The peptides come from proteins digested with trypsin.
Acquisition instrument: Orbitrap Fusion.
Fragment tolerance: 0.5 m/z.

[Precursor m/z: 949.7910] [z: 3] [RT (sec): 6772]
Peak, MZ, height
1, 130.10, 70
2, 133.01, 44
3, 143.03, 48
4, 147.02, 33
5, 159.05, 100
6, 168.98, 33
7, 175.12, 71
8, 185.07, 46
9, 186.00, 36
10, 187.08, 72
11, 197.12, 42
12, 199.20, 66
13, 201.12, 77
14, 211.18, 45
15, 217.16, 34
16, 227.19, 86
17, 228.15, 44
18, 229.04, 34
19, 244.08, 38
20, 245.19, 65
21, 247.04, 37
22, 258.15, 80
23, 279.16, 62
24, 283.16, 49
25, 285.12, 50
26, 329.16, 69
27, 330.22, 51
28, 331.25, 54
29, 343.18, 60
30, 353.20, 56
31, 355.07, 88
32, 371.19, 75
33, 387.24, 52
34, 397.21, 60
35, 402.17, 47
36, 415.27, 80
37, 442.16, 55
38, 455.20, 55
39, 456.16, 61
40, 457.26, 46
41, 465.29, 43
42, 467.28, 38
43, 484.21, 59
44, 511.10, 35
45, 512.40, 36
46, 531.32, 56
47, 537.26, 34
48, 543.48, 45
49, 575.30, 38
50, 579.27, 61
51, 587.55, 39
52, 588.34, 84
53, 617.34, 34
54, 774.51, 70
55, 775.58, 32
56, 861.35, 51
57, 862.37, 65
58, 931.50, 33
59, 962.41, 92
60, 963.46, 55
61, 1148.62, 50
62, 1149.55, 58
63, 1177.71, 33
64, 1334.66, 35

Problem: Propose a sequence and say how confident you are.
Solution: AADLLASDWDVAADVWSVTSWGELNR
How sure: secure
Alternatives: none found

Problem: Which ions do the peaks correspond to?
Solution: 175.12: y1, 402.17: y3, 531.32: y4, 588.34: y5, 774.51: y6, 861.35: y7, 962.41: y8, 1148.62: y10, 1334.66: y11, 143.03: b2, 258.15: b3, 371.19: b4, 484.21: b5, 353.20: b4-H2O, 159.05: imm. W, 775.58: y6 isotope, 963.46: y8 isotope

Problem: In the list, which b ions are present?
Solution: b2, b3, b4 and b5.

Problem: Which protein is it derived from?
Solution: Pyruvate dehydrogenase E1 component (aceE, A0R0B0), residues 777 to 802.

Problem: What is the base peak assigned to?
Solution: Assignment for m/z 159.05: imm. W, i.e. the immonium ion of tryptophan.

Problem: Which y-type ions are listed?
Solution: y1, y3, y4, y5, y6, y7, y8, y10 and y11.